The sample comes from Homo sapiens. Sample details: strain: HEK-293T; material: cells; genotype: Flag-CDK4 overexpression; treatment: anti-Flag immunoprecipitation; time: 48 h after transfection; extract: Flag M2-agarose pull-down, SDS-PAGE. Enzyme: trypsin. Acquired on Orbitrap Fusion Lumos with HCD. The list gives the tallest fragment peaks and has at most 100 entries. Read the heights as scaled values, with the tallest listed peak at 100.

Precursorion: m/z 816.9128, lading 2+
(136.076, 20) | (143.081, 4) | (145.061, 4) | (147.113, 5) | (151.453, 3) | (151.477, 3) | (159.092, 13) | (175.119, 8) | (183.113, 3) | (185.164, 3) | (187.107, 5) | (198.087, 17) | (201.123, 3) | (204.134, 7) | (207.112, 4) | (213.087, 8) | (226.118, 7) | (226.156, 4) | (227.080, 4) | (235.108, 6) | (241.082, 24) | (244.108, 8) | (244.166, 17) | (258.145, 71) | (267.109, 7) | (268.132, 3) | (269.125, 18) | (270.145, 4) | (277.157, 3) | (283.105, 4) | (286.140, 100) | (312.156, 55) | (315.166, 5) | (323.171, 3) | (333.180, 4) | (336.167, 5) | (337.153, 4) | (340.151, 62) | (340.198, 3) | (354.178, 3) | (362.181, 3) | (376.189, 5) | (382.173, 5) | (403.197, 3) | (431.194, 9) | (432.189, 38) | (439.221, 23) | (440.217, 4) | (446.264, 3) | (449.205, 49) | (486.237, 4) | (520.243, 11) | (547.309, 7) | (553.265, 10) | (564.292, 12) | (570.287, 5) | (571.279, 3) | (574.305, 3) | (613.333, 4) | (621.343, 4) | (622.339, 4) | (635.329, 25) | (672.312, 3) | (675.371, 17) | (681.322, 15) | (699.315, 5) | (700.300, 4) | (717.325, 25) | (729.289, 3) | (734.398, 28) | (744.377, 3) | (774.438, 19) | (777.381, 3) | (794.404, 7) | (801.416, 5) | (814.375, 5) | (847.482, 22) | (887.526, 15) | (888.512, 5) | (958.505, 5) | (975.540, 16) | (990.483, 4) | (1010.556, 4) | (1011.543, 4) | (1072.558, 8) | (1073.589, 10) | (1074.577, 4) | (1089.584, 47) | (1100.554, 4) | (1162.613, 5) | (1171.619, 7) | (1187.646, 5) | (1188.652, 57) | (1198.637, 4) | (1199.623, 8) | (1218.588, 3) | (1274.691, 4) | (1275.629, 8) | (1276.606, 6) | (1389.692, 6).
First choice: GSVDSNWIVGATLE[Carbamidomethyl]K
Certainty: 0.35
Neutral mass: 1631.811 Da
Assignments: y1+ 147.11 | y2+ 333.18 | y3+ 446.26 | y4+ 547.31 | y6+ 675.37 | y7+ 774.44 | y8+ 887.53 | y9+ 1073.59 | y10+ 1187.65 | y11+ 1274.69 | y12+ 1389.69 | b2+ 145.06 | y2-H2O+ 315.17 | b3-H2O+ 226.12 | b7-NH3+ 729.29 | imm. W 159.09